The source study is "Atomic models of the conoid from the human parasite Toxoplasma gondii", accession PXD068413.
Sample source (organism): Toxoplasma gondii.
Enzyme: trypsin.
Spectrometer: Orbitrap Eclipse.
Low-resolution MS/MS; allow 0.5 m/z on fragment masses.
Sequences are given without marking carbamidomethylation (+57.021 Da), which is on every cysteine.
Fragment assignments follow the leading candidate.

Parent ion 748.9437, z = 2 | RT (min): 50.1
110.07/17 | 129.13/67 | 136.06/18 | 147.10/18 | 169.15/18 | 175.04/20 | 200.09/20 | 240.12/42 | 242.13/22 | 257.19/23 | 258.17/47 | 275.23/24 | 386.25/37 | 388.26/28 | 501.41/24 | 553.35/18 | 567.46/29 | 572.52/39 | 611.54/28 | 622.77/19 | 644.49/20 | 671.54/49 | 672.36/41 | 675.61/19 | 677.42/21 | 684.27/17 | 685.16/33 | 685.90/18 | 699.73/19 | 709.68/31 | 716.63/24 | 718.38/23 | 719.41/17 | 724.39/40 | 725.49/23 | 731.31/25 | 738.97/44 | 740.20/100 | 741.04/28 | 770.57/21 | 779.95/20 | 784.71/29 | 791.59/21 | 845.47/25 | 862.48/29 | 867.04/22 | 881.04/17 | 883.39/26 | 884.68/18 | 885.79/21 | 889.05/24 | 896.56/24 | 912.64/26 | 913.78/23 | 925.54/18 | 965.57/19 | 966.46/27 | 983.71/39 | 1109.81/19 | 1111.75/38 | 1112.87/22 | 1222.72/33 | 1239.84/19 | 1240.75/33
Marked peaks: y1 (147.10) | y2 (275.23) | y3 (388.26) | y4 (501.41) | y5 (572.52) | y6 (671.54) | y7 (784.71) | y8 (912.64) | y9 (983.71) | y10 (1111.75) | y11 (1239.84) | b2 (258.17) | b3 (386.25) | b8 (925.54) | b10 (1109.81) | b11 (1222.72) | y1-H2O (129.13) | y2-H2O (257.19) | b2-H2O (240.12) | precursor-H2O++ (740.20) | y10 M+1 (1112.87)
What it could be:
- EKQQAQLVALLQK: high
Mods: none; Monoisotopic mass: 1495.8722 Da; Precursor error: +0.4 ppm; Explained intensity: 42%; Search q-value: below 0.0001; From protein: Protein SEY1 homolog (TGME49_314970, S8G2I6); Organism: Toxoplasma gondii; Observed mass: 1495.873 Da